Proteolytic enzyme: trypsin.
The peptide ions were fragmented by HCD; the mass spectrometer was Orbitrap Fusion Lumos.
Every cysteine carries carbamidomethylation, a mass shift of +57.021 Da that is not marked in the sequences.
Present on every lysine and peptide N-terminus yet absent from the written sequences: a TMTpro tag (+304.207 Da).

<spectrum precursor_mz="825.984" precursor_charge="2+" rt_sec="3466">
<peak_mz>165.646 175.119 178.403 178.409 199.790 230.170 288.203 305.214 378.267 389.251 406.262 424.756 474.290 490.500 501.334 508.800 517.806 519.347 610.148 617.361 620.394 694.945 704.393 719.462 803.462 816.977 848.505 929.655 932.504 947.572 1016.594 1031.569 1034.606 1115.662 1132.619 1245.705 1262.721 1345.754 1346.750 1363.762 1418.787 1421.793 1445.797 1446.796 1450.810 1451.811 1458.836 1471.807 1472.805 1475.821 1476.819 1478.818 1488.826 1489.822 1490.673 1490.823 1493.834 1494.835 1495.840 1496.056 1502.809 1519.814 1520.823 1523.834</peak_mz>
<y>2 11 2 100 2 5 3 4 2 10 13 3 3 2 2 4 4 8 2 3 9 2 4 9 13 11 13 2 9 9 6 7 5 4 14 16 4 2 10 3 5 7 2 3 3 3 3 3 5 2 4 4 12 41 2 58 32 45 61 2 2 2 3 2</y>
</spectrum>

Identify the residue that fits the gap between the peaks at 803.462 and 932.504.
The difference is 129.042, which corresponds to glutamate (E), residue mass 129.043.

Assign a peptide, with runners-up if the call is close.
TLTVEVSVETIR
P(correct): 0.99
Other possibilities: -

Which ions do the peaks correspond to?
y1 = 175.119, y2 = 288.203, y3 = 389.251, y5 = 617.361, y6 = 704.393, y7 = 803.462, y8 = 932.504, y9 = 1031.569, y10 = 1132.619, y11 = 1245.705, b1 = 406.262, b2 = 519.347, b3 = 620.394, b4 = 719.462, b5 = 848.505, b6 = 947.572, b7 = 1034.606, b9 = 1262.721, b10 = 1363.762, b2-H2O = 501.334, b7-H2O = 1016.594, b8-H2O = 1115.662, b10-H2O = 1345.754, b11-H2O = 1458.836, a1 = 378.267, precursor-H2O^2+ = 816.977, whole tag = 305.214

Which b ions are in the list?
b1, b2, b3, b4, b5, b6, b7, b9 and b10.

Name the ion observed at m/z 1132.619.
At m/z 1132.619 the ion is y10, which denotes the last 10 residues (TVEVSVETIR), charge 1+.